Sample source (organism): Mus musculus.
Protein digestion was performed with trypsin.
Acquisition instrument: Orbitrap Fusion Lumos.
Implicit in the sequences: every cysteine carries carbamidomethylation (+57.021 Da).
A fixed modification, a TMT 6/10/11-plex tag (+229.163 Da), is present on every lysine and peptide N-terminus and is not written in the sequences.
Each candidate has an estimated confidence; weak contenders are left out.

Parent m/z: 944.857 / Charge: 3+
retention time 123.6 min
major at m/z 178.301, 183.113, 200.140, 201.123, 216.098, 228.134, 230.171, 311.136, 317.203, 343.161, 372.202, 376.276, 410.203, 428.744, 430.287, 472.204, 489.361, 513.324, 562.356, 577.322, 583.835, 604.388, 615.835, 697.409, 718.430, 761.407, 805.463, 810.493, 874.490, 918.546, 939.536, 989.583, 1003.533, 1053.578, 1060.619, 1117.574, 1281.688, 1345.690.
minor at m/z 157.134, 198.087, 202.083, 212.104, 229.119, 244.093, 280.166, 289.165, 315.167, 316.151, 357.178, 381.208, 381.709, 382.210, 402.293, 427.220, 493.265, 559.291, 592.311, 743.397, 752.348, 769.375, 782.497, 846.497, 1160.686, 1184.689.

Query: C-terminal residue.
Residue: lysine (K).

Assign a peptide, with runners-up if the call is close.
SLM[Oxidation]PSLENLDLSQVAAISNDLK
Estimated confidence: 0.99

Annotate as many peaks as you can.
b3 = 577.322 | whole tag = 230.171 | y2 = 489.361 | y5 = 805.463 | y1 = 376.276 | b3-CH4SO = 513.324 | b2 = 430.287 | y8 = 1060.619 | b6 = 874.490 | b7 = 1003.533 | y4 = 718.430 | y6 = 918.546 | b10-CH4SO = 1281.688 | b5 = 761.407 | y7 = 989.583 | b7-CH4SO = 939.536 | b8 = 1117.574 | int(SL) = 201.123 | int(SQ) = 216.098 | b10 = 1345.690 | y3 = 604.388 | int(NL) = 228.134 | int(NL-CO) = 200.140 | b6-CH4SO = 810.493 | b8-CH4SO = 1053.578 | b5-CH4SO = 697.409 | int(NLD) = 343.161 | int(SL-H2O) = 183.113 | b1 = 317.203 | int(ENLD) = 472.204 | int(LD) = 229.119 | int(SQV) = 315.167 | a2 = 402.293 | a6 = 846.497 | b5-H2O = 743.397 | int(SQ-H2O) = 198.087 | int(LEN) = 357.178 | int(PSLE) = 427.220 | int(SN) = 202.083 | int(EN) = 244.093 | int(DLS) = 316.151

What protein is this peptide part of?
Neurofilament light polypeptide (Nefl, P08551), residues 63 to 84.

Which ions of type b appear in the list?
b1, b2, b3, b5, b6, b7, b8 and b10.

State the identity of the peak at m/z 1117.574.
Peak m/z 1117.574 -> b8: the first 8 residues (SLMPSLEN), charge 1+.